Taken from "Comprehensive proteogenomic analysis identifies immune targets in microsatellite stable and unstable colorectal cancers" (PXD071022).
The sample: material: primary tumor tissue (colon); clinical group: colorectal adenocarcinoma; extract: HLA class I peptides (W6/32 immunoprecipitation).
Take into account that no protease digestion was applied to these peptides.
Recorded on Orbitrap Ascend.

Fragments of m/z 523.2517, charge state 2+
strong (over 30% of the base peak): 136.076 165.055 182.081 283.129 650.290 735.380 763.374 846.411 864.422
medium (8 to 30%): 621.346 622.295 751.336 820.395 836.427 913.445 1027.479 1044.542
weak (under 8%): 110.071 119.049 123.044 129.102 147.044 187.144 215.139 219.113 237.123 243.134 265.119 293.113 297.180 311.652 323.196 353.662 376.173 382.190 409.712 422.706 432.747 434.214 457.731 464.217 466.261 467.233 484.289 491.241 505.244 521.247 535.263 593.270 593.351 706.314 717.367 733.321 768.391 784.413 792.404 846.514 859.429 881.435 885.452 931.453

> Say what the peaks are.
182.081 (y1), 283.129 (y2), 768.391 (y6), 931.453 (y7), 434.214 (b4), 521.247 (b5), 650.290 (b6), 763.374 (b7), 382.190 (b7^2+), 864.422 (b8), 265.119 (y2-H2O), 913.445 (y7-H2O), 846.411 (b8-H2O), 622.295 (a6), 735.380 (a7), 836.427 (a8), 187.144 (internal IT-CO), 215.139 (internal IT), 243.134 (internal EI), 136.076 (Imm-Y)

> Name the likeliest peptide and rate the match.
GGYRSEITY (near certain)

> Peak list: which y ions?
y1, y2, y6 and y7.

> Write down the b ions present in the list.
b4, b5, b6, b7 and b8.

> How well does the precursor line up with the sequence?
Calculation gives m/z 523.2511, hence an error of +1.2 ppm.

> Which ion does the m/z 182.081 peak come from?
Ion y1 is the peak at m/z 182.081: the last residue (Y), charge 1+.